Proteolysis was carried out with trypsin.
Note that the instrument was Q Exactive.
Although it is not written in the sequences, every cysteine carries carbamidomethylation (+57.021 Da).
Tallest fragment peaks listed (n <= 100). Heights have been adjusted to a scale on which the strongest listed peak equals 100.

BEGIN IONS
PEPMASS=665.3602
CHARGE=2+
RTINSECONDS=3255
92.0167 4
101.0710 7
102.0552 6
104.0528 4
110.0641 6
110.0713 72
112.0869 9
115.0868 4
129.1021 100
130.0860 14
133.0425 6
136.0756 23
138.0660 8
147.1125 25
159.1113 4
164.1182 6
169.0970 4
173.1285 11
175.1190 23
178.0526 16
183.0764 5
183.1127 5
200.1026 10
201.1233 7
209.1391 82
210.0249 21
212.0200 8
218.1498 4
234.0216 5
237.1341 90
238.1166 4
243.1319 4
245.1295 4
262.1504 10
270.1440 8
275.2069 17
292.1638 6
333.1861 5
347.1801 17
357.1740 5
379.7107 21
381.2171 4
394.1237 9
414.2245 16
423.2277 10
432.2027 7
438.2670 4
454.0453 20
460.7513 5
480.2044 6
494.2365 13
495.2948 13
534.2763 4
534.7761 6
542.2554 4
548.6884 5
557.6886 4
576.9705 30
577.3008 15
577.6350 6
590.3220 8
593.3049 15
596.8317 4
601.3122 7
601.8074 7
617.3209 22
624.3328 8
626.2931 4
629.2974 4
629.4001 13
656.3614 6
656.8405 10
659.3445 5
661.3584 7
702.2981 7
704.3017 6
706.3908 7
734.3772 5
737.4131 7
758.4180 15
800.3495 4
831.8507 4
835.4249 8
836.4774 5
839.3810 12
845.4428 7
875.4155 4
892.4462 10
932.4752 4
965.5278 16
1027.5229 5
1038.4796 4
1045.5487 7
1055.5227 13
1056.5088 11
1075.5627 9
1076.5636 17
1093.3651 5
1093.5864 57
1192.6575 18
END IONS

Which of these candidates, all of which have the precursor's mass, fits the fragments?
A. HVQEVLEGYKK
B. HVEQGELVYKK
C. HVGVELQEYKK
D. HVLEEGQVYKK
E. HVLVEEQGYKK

A
Compare the matched b and y ions: 18 for A, 11 for B, 9 for C, 9 for D and 11 for E.

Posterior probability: 99%
Matched peaks: immonium Q at 101.0710, immonium E at 102.0552, immonium H at 110.0713, y1-H2O at 129.1021, y1-NH3 at 130.0860, immonium Y at 136.0756, y1 at 147.1125, a2 at 209.1391, b2 at 237.1341, internal LE at 243.1319, y2 at 275.2069, internal YK at 292.1638, b3-H2O at 347.1801, internal VQE at 357.1740, y3 at 438.2670, b4 at 494.2365, y4 at 495.2948, b5 at 593.3049, y10++ at 596.8317, y5 at 624.3328, p-H2O++ at 656.3614, p-NH3++ at 656.8405, b6 at 706.3908, y6 at 737.4131, b7 at 835.4249, y7 at 836.4774, b8-NH3 at 875.4155, b8 at 892.4462, y8 at 965.5278, a9 at 1027.5229, b9-NH3 at 1038.4796, b9 at 1055.5227, y9-H2O at 1075.5627, y9-NH3 at 1076.5636, y9 at 1093.5864, y10 at 1192.6575